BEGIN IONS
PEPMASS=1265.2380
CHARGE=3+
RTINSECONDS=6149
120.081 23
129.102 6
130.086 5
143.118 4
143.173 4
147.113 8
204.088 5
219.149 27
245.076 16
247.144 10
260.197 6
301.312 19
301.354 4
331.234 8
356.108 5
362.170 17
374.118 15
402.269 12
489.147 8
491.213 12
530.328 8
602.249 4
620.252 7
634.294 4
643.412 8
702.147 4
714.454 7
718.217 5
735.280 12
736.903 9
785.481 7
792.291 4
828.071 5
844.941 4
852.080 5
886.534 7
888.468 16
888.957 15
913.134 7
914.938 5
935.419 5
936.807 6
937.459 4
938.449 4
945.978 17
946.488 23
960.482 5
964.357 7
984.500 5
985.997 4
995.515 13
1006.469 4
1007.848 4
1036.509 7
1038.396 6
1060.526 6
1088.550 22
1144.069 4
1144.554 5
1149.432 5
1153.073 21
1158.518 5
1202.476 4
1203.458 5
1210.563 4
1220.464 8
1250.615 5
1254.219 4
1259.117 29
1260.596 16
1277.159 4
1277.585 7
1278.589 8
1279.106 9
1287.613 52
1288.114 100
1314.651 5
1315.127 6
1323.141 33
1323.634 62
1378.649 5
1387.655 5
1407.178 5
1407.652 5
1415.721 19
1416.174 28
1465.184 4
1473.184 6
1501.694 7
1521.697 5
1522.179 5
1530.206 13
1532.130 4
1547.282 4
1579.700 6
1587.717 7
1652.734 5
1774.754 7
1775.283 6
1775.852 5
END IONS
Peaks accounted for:
147.11 → y1 +K
260.20 → y2 +L
331.23 → y3 +A
402.27 → y4 +A
530.33 → y5 +Q
643.41 → y6 +L
714.45 → y7 +A
785.48 → y8 +A
886.53 → y9 +T
736.90 → y14^2+
844.94 → y16^2+ +CL
888.47 → y17^2+ +S
945.98 → y18^2+ +D
995.52 → y19^2+ +V
1088.55 → y21^2+ +GE
1153.07 → y22^2+ +E
1210.56 → y23^2+ +D
1259.12 → y24^2+ +P
1287.61 → y25^2+ +G
1323.14 → y26^2+ +A
1473.18 → y29^2+ +DGQ
1501.69 → y30^2+ +G
1530.21 → y31^2+ +G
1587.72 → y32^2+ +D
247.14 → b2 +FV
362.17 → b3 +D
491.21 → b4 +E
620.25 → b5 +E
735.28 → b6 +D
792.29 → b7 +G
964.36 → b9 +GD
1149.43 → b11 +GQ
1220.46 → b12 +A
129.10 → y1-H2O
130.09 → y1-NH3
937.46 → y18-NH3^2+
1144.07 → y22-H2O^2+
1144.55 → y22-NH3^2+
1278.59 → y25-H2O^2+
1279.11 → y25-NH3^2+
1378.65 → y27-NH3^2+
1407.18 → y28-NH3^2+
1521.70 → y31-NH3^2+
602.25 → b5-H2O
1202.48 → b12-H2O
1203.46 → b12-NH3
1532.13 → b30-NH3^2+
219.15 → a2
245.08 → int. DE
356.11 → int. DEE-H2O
374.12 → int. DEE
489.15 → int. DEED
120.08 → immonium F
946.49 → y18^2+ isotope
1288.11 → y25^2+ isotope
1323.63 → y26^2+ isotope
Best match: FVDEEDGGDGQAGPDEGEVDSCLRQGNMTAALQAALK
Certainty: 0.99
Mods: none
Formula: C155H245N45O62S2
Calculated mass: 3792.6843 Da
Mass error: +2.1 ppm
Backbone bonds with an ion: 28 of 36
Observed mass: 3792.692 Da
Order not fixed by the main ion series: F1-V2, G10-Q11, G17-E18, C22-L23, R24-M28

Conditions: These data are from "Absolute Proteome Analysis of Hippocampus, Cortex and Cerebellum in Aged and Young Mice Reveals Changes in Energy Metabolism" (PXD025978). Origin (species): Mus musculus. Sample conditions: strain: C57BL/10J; extract: SDS lysate, MED FASP LysC and trypsin digest. Digestion of the proteins employed trypsin. Instrument: Q Exactive HF, HCD.